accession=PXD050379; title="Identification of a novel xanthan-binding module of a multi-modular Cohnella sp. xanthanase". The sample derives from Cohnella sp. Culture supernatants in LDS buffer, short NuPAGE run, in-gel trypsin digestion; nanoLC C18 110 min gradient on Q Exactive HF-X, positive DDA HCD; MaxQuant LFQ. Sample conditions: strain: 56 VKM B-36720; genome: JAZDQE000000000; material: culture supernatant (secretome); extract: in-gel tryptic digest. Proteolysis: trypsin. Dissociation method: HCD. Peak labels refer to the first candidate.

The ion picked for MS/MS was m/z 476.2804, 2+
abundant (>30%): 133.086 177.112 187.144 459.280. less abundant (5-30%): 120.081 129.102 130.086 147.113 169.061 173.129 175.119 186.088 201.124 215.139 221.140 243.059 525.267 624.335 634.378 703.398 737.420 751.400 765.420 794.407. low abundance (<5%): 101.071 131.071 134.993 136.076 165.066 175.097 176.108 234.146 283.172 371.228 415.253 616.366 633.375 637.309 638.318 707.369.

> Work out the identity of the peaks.
imm(F) 120.081 | y1-H2O 129.102 | y1-NH3 130.086 | y1 147.113 | a2 187.144 | b2 215.139 | y2 234.146 | y5 525.267 | y6 624.335 | y7 737.420

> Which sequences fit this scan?
1) TILVSGFSK 99%

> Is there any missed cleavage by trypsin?
It has none.